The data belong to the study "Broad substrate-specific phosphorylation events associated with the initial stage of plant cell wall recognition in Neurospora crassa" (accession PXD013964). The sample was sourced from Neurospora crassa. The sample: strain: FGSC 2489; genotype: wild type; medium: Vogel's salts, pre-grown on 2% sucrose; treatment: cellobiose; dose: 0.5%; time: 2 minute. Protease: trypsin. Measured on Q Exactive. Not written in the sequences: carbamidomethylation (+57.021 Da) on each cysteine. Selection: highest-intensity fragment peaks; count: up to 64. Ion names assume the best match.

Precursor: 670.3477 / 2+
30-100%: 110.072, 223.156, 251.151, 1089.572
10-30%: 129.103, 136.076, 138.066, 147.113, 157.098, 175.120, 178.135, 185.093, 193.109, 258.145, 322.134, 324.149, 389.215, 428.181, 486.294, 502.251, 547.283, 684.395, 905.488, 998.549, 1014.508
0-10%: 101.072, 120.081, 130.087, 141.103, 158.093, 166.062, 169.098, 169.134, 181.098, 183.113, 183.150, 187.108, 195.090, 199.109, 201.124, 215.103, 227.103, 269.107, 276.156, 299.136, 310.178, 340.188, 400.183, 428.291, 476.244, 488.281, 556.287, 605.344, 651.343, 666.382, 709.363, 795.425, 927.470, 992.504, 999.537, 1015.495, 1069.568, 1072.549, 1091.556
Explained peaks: 147.113 y_1 +K, 276.156 y_2 +E, 486.294 y_4 +PL, 684.395 y_6 +PT, 1014.508 y_9 +SNE, 556.287 y_10^2 +P, 129.103 y_1-H2O, 130.087 y_1-NH3, 258.145 y_2-H2O, 666.382 y_6-H2O, 795.425 y_7-H2O, 547.283 y_10-H2O^2, 201.124 a_2
Peptide call: LDPSNEPTPLEK - probable
Modified residues: none; Calculated mass: 1338.6667 Da; Precursor mass error: +10.5 ppm; Explained intensity: 21%; Bond coverage: 6 of 11; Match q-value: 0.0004; Source protein: RNA cytidine acetyltransferase (NAT10, V5ILM7); Species: Neurospora crassa